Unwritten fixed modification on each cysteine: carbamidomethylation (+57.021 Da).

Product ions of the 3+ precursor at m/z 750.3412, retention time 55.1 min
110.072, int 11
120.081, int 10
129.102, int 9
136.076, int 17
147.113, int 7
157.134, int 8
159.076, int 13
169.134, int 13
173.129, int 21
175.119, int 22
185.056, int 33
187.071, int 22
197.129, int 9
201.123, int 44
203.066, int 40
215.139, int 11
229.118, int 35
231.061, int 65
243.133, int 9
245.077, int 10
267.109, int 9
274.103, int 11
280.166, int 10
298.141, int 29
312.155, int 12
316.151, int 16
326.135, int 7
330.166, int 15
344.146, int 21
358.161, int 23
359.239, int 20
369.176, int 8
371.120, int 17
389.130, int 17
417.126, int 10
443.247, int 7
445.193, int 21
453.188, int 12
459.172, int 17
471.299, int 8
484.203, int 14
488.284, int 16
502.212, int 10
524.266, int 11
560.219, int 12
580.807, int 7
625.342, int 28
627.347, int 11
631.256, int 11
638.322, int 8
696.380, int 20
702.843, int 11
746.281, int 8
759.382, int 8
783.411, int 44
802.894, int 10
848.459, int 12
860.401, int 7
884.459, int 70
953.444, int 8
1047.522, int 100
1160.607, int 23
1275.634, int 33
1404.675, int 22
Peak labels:
ion	m/z
y1 +R	175.119
y3 +AI	359.239
y4 +E	488.284
y5 +H	625.342
y6 +A	696.380
y7 +S	783.411
y8 +T	884.459
y9 +Y	1047.522
y9++	524.266
y10 +I	1160.607
y10++	580.807
y11 +D	1275.634
y11++	638.322
y12 +E	1404.675
y12++	702.843
y13++ +L	759.382
y14++ +S	802.894
y17++ +DAD	953.444
b2 +DD	231.061
b3 +I	344.146
b4 +D	459.172
b3-H2O	326.135
a2	203.066
a3	316.151
int. SA	159.076
int. SL-CO	173.129
int. DA	187.071
int. SL	201.123
int. LE-CO	215.139
int. DI	229.118
int. LE	243.133
int. ED	245.077
int. HE	267.109
int. ADS	274.103
int. SLE-H2O	312.155
int. SLE	330.166
int. LED	358.161
int. DADS	389.130
int. DSLE	445.193
Imm-H	110.072
Imm-Y	136.076
Possible identities:
1) DDIDADSLEDIYTSAHEAIR, 0.99
Mods: none
Formula: C94H145N25O39
Calculated monoisotopic mass: 2248.0131 Da
Explained intensity: 77%
Source protein: Large ribosomal subunit protein uL18 (RPL5, P26321)
Taxon: Saccharomyces cerevisiae
Precursor neutral mass: 2248.002 Da
Termini: one end was not made by the enzyme

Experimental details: Taxonomy: Saccharomyces cerevisiae. Sample details: material: affinity-purified protein complexes from cell lysate; medium: YPD rich medium; time: grown to OD600 1.0; extract: anti-FLAG or IgG bead affinity purification, on-bead trypsin digest. The digest was prepared with trypsin. Instrument = Q Exactive HF; fragmentation = HCD.